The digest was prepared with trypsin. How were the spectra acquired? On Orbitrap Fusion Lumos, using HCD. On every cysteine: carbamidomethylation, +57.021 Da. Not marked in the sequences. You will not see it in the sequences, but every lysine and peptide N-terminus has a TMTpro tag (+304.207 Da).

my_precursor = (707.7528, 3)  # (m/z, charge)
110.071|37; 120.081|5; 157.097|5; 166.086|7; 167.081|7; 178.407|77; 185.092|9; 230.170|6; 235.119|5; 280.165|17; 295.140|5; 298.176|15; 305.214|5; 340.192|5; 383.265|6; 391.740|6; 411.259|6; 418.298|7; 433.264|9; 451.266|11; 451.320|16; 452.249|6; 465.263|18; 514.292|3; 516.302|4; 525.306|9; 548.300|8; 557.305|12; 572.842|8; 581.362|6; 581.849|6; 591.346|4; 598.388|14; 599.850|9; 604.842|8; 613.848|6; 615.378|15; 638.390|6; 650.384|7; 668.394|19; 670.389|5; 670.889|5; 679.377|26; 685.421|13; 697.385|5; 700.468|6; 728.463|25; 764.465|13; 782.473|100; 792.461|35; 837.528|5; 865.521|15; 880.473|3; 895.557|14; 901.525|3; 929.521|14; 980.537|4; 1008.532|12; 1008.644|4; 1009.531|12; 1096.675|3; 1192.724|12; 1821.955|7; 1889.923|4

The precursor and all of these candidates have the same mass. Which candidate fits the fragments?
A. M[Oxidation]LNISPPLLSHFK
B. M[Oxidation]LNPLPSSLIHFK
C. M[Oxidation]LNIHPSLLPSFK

Choose C, M[Oxidation]LNIHPSLLPSFK. Compare the matched b and y ions: 5 for A, 4 for B and 16 for C.

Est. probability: 99%
Fragment matches:
m/z 110.07: immonium H
m/z 120.08: immonium F
m/z 157.10: internal PS-CO
m/z 167.08: internal PS-H2O
m/z 185.09: internal PS
m/z 235.12: internal HP
m/z 280.17: internal PSL-H2O
m/z 298.18: internal PSL
m/z 305.21: tag ion
m/z 391.74: y(4)++
m/z 411.26: internal PSLL
m/z 451.32: y(1)
m/z 452.25: b(1)
m/z 465.26: b(5)++
m/z 548.30: b(7)-H2O++
m/z 557.31: b(7)++
m/z 581.36: y(2)-NH3
m/z 598.39: y(2)
m/z 604.84: b(8)-H2O++
m/z 613.85: b(8)++
m/z 615.38: b(3)-CH4SO
m/z 668.39: y(3)-NH3
m/z 670.39: b(9)++
m/z 670.89: b(9)++ M+1
m/z 679.38: b(3)
m/z 685.42: y(3)
m/z 728.46: b(4)-CH4SO
m/z 764.47: y(4)-H2O
m/z 782.47: y(4)
m/z 792.46: b(4)
m/z 865.52: b(5)-CH4SO
m/z 895.56: y(5)
m/z 901.53: a(5)
m/z 929.52: b(5)
m/z 1008.64: y(6)
m/z 1192.72: y(8)